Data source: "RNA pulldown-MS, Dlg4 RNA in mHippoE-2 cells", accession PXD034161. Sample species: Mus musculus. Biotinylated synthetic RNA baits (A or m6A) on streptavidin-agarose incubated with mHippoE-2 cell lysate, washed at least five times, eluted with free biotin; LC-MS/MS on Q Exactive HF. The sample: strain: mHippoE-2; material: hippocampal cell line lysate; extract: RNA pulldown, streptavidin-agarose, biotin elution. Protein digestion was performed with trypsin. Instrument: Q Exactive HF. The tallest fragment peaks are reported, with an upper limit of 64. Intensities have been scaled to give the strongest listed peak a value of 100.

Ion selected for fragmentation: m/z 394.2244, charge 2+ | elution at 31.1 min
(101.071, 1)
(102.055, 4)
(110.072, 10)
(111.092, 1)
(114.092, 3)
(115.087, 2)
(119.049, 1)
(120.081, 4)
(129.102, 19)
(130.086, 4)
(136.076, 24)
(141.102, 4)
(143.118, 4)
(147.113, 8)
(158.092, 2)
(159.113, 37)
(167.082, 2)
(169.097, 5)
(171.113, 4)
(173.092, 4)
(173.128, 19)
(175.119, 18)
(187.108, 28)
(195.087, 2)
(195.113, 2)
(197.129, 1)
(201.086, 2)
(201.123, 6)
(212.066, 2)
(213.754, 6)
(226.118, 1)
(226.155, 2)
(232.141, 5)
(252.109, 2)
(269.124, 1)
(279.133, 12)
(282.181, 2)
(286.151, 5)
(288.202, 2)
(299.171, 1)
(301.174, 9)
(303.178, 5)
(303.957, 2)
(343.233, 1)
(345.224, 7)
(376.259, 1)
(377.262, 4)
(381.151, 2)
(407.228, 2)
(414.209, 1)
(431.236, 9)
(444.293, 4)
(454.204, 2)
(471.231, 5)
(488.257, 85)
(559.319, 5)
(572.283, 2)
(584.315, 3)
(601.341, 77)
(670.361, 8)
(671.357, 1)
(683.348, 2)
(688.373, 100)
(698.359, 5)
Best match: VSLGQQR 0.99
Molecular formula: C32H58N12O11; Monoisotopic mass: 786.4348 Da; Precursor mass error: -0.7 ppm; Matched intensity: 72%; Protein match: Methenyltetrahydrofolate synthase domain-containing protein (Mthfsd, Q3URQ7); Species: Mus musculus; Stretches of unproven order: none
Marked peaks:
101.07: imm. Q
143.12: internal-LG-CO
158.09: y1-NH3
159.11: a2
169.10: b2-H2O
171.11: internal-LG
173.13: internal-SL-CO
175.12: y1
187.11: b2
201.12: internal-SL
282.18: b3-H2O
286.15: y2-NH3
299.17: internal-LGQ
301.17: y5²⁺
303.18: y2
414.21: y3-NH3
431.24: y3
471.23: y4-NH3
488.26: y4
584.32: y5-NH3
601.34: y5
670.36: y6-H2O
688.37: y6